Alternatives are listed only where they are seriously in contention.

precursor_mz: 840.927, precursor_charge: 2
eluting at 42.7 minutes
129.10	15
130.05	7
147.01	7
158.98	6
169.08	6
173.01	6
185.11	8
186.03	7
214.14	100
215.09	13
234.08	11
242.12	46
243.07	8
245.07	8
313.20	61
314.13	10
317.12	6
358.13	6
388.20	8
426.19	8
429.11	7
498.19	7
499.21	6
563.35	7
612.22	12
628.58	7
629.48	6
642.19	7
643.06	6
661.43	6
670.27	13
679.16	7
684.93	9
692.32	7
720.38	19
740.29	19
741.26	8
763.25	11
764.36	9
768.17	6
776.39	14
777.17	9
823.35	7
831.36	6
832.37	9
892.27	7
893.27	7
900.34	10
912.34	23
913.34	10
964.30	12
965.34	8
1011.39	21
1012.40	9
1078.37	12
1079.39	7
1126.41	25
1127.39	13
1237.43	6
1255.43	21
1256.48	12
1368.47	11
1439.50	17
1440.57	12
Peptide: (+57.02)-AIALEDVGDKNTYSK (0.85) / none of these (0.15)
Modified residues: carbamidomethylation on the N-terminus | Bonds covered: 11 of 14 | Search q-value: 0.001 | Taxon: Exaiptasia diaphana | Observed mass: 1679.839 Da
Fragment matches:
129.10	15 = b1 or y1-H2O
130.05	7 = n/a
147.01	7 = y1
158.98	6 = n/a
169.08	6 = n/a
173.01	6 = n/a
185.11	8 = n/a
186.03	7 = n/a
214.14	100 = a2
215.09	13 = n/a
234.08	11 = y2
242.12	46 = b2
243.07	8 = n/a
245.07	8 = n/a
313.20	61 = b3
314.13	10 = n/a
317.12	6 = n/a
358.13	6 = n/a
388.20	8 = n/a
426.19	8 = b4
429.11	7 = n/a
498.19	7 = y4
499.21	6 = n/a
563.35	7 = n/a
612.22	12 = y5
628.58	7 = n/a
629.48	6 = n/a
642.19	7 = a6
643.06	6 = n/a
661.43	6 = n/a
670.27	13 = b6
679.16	7 = n/a
684.93	9 = y12^2
692.32	7 = n/a
720.38	19 = y13^2
740.29	19 = y6
741.26	8 = y6 iso1
763.25	11 = n/a
764.36	9 = n/a
768.17	6 = n/a
776.39	14 = n/a
777.17	9 = n/a
823.35	7 = n/a
831.36	6 = n/a
832.37	9 = n/a
892.27	7 = n/a
893.27	7 = n/a
900.34	10 = n/a
912.34	23 = y8
913.34	10 = y8 iso1
964.30	12 = n/a
965.34	8 = n/a
1011.39	21 = y9
1012.40	9 = y9 iso1
1078.37	12 = n/a
1079.39	7 = n/a
1126.41	25 = y10
1127.39	13 = y10 iso1
1237.43	6 = y11-H2O
1255.43	21 = y11
1256.48	12 = y11 iso1
1368.47	11 = y12
1439.50	17 = y13
1440.57	12 = y13 iso1

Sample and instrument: The biological source of the sample is Exaiptasia diaphana. Proteolytic enzyme: trypsin. Acquisition: HCD on Orbitrap Fusion Lumos. Fragment tolerance: 0.5 m/z.